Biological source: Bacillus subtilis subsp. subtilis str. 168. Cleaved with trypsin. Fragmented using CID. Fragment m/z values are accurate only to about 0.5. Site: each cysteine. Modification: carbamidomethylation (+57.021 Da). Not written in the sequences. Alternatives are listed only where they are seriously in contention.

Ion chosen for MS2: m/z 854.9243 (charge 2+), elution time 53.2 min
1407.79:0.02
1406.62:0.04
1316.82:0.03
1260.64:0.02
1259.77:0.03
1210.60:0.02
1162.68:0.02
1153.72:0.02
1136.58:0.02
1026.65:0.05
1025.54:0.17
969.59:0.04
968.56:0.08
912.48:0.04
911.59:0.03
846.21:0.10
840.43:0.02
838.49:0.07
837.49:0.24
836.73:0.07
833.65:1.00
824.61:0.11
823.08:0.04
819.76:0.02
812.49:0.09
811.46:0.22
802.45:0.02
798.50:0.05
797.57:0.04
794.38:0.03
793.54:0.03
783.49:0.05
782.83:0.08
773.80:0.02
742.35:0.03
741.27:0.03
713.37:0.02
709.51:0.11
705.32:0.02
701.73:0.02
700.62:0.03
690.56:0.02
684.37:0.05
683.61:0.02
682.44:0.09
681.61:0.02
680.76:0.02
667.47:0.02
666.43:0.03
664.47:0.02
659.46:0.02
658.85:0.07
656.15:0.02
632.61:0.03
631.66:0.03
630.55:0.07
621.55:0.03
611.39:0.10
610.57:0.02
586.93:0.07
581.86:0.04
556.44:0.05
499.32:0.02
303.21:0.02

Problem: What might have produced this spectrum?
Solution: (carb)-TFTGPHGGGGPGSGPVGVK, 85%

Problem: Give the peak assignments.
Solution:
837.49  y(10)-NH3 or b(9)-H2O
1025.54  y(13)
709.51  y(17)++
846.21  prec-H2O++
682.44  y(8)-H2O
968.56  y(12)
658.85  y(16)++
630.55  y(15)++
1026.65  y(13) M+1
684.37  b(6)
556.44  y(6)
798.50  b(8)
1406.62  b(16)
912.48  b(10)
581.86  y(14)++
969.59  y(12) M+1
797.57  y(9)
1259.77  y(15)
1316.82  y(16)
911.59  y(11)
666.43  b(6)-H2O
741.27  b(7)
1407.79  b(16) M+1
713.37  a(7)
683.61  y(8)-H2O M+1
1162.68  y(14)
1210.60  b(14)
499.32  y(5)
303.21  y(3)
1260.64  y(15) M+1